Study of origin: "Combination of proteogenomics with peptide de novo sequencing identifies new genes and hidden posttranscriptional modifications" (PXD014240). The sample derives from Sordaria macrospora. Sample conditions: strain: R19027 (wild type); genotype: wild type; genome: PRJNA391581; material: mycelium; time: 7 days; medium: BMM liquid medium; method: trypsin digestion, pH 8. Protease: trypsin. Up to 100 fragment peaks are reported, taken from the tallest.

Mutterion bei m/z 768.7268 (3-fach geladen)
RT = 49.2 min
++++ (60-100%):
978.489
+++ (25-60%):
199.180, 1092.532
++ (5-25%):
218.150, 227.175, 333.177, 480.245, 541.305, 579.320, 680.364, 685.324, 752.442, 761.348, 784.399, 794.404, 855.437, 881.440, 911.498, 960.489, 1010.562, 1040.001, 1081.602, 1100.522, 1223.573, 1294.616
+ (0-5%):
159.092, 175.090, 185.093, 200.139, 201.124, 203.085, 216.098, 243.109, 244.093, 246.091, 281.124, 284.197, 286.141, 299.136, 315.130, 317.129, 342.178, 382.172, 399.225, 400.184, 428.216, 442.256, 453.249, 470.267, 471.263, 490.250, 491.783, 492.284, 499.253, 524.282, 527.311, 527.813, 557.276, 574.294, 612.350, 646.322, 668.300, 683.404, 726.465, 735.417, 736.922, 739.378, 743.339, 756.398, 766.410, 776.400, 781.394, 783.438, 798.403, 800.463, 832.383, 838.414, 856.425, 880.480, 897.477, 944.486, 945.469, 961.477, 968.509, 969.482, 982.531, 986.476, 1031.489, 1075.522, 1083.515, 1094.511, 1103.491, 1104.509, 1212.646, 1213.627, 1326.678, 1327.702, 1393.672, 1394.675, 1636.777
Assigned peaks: 175.090 int(AM-CO) | 185.093 int(PS) | 199.180 a2+ | 200.139 y2-H2O+ | 201.124 y2-NH3+ | 203.085 int(AM) | 216.098 int(NT) | 218.150 y2+ | 227.175 b2+ | 243.109 int(NQ) | 244.093 int(GDA) | 246.091 int(MN) | 281.124 int(NPS-H2O) | 284.197 b3+ | 286.141 int(IGD) | 299.136 int(NPS) | 315.130 int(GDAA) | 317.129 int(AMN) | 333.177 y3+ | 342.178 int(NQV) | 399.225 b4+ | 400.184 int(PSNT) | 470.267 b5+ | 480.245 y4+ | 499.253 int(PSNTV) | 541.305 b6+ | 579.320 y5+ | 646.322 int(PSNTVF) | 680.364 y6+ | 766.410 b8-NH3+ | 776.400 y7-H2O+ | 783.438 b8+ | 794.404 y7+ | 881.440 y8+ | 911.498 b9+ | 944.486 y18-H2O++ | 960.489 y9-H2O+ | 961.477 y9-NH3+ | 978.489 y9+ | 1010.562 b10+ | 1075.522 y10-NH3+ | 1081.602 b11+ | 1092.532 y10+ | 1212.646 b12+ | 1223.573 y11+ | 1294.616 y12+ | 1326.678 b13+ | 1393.672 y13+ | 1394.675 y13+ 13C
Peptide candidates:
  LIGDAAKNQVAMNPSNTVFDAK | 99%
Mods: none | Formula: C99H162N28O33S | Error: +0.3 ppm | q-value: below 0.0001